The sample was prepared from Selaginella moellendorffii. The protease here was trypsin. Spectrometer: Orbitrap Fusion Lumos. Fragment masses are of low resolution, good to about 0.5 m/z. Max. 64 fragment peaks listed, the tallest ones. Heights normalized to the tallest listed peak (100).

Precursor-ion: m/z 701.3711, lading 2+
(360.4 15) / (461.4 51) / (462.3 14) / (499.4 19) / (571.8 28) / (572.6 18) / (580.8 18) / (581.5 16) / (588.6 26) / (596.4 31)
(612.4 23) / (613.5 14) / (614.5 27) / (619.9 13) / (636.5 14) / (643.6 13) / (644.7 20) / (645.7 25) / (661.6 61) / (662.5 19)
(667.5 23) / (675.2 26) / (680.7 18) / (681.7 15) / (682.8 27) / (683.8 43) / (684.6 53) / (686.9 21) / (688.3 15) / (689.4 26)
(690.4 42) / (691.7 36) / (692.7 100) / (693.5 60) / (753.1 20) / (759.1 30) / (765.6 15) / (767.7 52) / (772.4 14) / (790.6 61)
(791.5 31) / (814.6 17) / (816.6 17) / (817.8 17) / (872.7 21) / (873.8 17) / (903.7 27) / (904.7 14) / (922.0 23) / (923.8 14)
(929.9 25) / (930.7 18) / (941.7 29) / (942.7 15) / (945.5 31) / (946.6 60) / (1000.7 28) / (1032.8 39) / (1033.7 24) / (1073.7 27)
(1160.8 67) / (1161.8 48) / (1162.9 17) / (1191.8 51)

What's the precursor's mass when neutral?
1400.728 Da [(m/z − 1.00728) × 2].

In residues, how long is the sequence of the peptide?
A total of 12 residues.

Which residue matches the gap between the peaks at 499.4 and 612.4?
That is a gap of 113.0, so it matches leucine or isoleucine (L/I) (residue mass 113.1).

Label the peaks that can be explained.
ion	m/z
y3	360.4
y4	461.4
y6	661.6
y7	790.6
y8	903.7
y9	1032.8
y10	1160.8
b4	499.4
b5	612.4
b8	941.7
precursor-H2O(2+)	692.7
y4 iso1	462.3
y6 iso1	662.5
y7 iso1	791.5
y8 iso1	904.7
b8 iso1	942.7
y9 iso1	1033.7
y10 iso1	1161.8

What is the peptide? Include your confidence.
1. LQQELESLTANR: 99%

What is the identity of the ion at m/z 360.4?
The annotation at m/z 360.4 is y3, which stands for the last 3 residues (ANR), charge 1+.

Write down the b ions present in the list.
b4, b5 and b8.

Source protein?
MSP domain-containing protein (SELMODRAFT_438734, D8QZ23), residues 181 to 192.